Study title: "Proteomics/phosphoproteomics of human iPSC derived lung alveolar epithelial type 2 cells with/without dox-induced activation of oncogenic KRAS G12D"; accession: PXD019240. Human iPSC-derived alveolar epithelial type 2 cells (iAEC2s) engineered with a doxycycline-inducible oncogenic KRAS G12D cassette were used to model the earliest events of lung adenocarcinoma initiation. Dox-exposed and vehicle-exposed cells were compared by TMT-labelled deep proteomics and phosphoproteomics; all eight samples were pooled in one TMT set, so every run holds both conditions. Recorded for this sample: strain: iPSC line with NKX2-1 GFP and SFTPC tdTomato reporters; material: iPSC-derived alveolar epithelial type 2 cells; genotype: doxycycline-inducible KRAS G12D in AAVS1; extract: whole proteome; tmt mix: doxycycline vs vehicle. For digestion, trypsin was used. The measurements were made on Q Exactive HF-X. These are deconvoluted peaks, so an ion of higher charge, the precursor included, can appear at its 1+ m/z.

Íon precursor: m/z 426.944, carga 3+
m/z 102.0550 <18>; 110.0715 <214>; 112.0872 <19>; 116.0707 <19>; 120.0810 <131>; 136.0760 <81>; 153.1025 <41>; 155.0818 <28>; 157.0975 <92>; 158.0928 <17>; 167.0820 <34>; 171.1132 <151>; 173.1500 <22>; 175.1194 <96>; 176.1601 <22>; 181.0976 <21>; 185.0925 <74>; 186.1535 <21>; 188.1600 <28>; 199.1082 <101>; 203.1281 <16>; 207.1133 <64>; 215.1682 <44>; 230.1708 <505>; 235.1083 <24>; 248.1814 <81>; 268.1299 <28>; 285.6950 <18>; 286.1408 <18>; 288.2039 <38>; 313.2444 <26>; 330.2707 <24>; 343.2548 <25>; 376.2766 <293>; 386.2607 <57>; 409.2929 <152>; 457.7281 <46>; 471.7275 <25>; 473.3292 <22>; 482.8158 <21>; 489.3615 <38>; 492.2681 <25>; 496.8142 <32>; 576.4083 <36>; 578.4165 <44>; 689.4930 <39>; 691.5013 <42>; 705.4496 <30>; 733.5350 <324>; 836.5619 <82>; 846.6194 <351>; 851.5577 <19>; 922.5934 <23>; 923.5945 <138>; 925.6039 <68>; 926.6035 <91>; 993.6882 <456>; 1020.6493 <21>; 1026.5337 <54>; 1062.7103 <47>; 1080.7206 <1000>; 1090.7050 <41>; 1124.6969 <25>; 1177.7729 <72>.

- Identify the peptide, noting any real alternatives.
  TPSFLK(tmt)K(tmt)
How sure: 0.99

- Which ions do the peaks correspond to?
  376.28 is y1 +K(tmt), 733.54 is y2 +K(tmt), 846.62 is y3 +L, 993.69 is y4 +F, 1080.72 is y5 +S, 1177.77 is y6 +P, 199.11 is b2 +TP, 286.14 is b3 +S, 1062.71 is y5-H2O, 181.10 is b2-H2O, 268.13 is b3-H2O, 171.11 is a2, 157.10 is internal-PS-CO, 167.08 is internal-PS-H2O, 185.09 is internal-PS, 207.11 is internal-SF-CO, 235.11 is internal-SF, 705.45 is internal-SFLK(tmt), 120.08 is imm. F, 230.17 is intact tag

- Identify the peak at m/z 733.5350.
  m/z 733.5350 is assigned as y2, that is, the last 2 residues (KK), charge 1+.

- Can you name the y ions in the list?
  y1, y2, y3, y4, y5 and y6.

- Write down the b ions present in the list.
  b2 and b3.